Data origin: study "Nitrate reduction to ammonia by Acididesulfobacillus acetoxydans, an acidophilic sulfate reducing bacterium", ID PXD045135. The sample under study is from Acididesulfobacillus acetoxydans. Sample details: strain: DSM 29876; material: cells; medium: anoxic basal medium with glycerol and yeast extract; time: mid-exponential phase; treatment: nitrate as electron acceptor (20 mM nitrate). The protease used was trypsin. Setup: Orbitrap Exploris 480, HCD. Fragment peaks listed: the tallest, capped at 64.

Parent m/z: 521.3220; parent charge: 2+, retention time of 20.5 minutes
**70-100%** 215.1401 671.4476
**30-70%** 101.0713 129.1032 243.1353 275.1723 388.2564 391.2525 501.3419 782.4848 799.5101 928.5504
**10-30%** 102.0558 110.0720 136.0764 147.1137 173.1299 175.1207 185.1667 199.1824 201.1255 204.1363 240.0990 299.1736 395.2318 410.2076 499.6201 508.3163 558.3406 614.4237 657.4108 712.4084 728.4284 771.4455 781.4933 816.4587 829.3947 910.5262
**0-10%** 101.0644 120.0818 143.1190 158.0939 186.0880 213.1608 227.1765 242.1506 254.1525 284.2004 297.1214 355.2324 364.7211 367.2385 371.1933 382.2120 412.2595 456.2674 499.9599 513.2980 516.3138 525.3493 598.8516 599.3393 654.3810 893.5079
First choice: IEQGILLAGK [0.99]
PTMs: none; Chemical formula: C47H84N12O14; Monoisotopic mass: 1040.6230 Da; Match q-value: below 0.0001; From protein: Aldehyde oxidase and xanthine dehydrogenase, a/b hammerhead domain protein (DEACI_0286, A0A8S0WR06); Protein positions: 136-145; Organism: Acididesulfobacillus acetoxydans; Precursor neutral mass: 1040.629 Da; Residues whose order the peaks leave open: none
Ions assigned: 101.0713 immonium Q | 102.0558 immonium E | 129.1032 y1-H2O+ | 147.1137 y1+ | 158.0939 int. QG-CO | 186.0880 int. QG | 199.1824 int. IL-CO | 204.1363 y2+ | 215.1401 a2+ | 227.1765 int. IL | 242.1506 int. LAG | 243.1353 b2+ | 275.1723 y3+ | 284.2004 int. GIL | 299.1736 int. QGI | 355.2324 int. LLAG | 371.1933 b3+ | 388.2564 y4+ | 410.2076 b4-H2O+ | 412.2595 int. QGIL | 456.2674 y9-NH3++ | 501.3419 y5+ | 614.4237 y6+ | 654.3810 b6+ | 671.4476 y7+ | 782.4848 y8-NH3+ | 799.5101 y8+ | 928.5504 y9+